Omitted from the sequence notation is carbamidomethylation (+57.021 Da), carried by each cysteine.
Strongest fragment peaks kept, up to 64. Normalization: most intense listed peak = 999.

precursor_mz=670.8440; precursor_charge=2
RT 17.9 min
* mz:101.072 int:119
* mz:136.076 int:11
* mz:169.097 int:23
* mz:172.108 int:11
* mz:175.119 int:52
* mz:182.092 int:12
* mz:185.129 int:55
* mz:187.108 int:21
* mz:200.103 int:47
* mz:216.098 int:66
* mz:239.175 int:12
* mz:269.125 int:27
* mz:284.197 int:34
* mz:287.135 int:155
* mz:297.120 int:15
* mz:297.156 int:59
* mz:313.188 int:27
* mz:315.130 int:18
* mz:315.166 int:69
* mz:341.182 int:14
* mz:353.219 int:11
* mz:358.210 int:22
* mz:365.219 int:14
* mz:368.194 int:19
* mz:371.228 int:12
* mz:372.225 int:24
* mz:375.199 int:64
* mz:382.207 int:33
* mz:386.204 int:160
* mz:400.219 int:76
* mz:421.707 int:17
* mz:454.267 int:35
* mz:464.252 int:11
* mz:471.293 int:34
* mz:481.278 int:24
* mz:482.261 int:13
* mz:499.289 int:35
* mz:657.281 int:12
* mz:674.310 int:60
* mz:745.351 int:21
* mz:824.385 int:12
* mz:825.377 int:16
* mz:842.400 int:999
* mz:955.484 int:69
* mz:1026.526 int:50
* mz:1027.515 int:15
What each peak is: immonium Q 101.07, b2-H2O 169.10, internal QA-CO 172.11, y1 175.12, internal AL 185.13, b2 187.11, internal QA 200.10, internal SQ 216.10, y2-NH3 287.14, b3-H2O 297.16, internal QAL 313.19, b3 315.17, internal ALPA 353.22, a4 358.21, b4-H2O 368.19, y3 375.20, b4 386.20, internal SQAL 400.22, y8++ 421.71, a5 471.29, b5-H2O 481.28, b5-NH3 482.26, b5 499.29, y6-NH3 657.28, y6 674.31, y7 745.35, y8-H2O 824.39, y8-NH3 825.38, y8 842.40, y9 955.48, y10 1026.53
Assignment: VSQALPAPSDAER (almost certain)
Mods: none
Elemental formula: C56H93N17O21
Precursor error: +0.2 ppm
Bonds covered: 8 of 12
Species: Myxococcus xanthus
Precursor neutral mass: 1339.673 Da

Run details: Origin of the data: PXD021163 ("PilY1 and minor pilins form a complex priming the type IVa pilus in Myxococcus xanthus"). Organism(s): Myxococcus xanthus DK 1622. Recorded for this sample: strain: DK1622 derivative. Protein digestion was performed with trypsin. The peptides were measured on Q Exactive.